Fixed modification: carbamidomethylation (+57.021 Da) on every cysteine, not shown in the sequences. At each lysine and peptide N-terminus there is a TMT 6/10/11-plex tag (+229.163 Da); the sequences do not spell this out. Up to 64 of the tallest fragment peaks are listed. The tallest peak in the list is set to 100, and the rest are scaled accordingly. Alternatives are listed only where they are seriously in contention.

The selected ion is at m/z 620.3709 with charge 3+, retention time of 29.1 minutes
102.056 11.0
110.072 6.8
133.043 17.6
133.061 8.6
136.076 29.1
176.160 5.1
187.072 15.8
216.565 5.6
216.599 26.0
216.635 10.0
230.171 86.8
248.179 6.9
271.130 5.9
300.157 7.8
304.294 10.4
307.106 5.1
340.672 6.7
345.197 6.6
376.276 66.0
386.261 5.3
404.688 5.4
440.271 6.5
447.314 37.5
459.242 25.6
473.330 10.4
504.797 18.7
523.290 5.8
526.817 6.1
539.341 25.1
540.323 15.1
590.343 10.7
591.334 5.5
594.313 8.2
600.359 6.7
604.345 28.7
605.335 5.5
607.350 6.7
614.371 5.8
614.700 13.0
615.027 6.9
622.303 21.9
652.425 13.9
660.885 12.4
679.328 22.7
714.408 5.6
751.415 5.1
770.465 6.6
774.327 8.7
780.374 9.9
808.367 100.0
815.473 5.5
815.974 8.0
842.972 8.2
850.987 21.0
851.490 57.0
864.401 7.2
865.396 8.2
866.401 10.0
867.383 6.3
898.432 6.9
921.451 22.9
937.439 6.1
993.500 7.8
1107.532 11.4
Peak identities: 376.28: y1 +K, 539.34: y2 +Y, 652.43: y3 +L, 440.27: b3++ +YKE, 504.80: b4++ +E, 604.35: b6++ +AQ, 660.89: b7++ +L, 614.37: p-H2O+++, 614.70: p-NH3+++, 102.06: Imm-E, 136.08: Imm-Y, 230.17: whole tag
Hits:
1. YKEEAQLYK (confidence 98%)
Modified residues: only the fixed ones; Explained intensity: 32%; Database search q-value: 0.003; Protein: Exocyst complex component 3 (Exoc3, Q62825); Location: 475-483

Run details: Origin (species): Rattus norvegicus. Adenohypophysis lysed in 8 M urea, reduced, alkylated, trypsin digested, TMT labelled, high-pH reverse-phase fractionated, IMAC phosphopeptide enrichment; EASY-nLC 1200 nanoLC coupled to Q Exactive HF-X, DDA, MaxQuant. Sample conditions: material: adenohypophysis; multiplexed conditions: negative control and GnRH (gonadorelin) treated. The protease used was trypsin. Precursor fragmentation: HCD.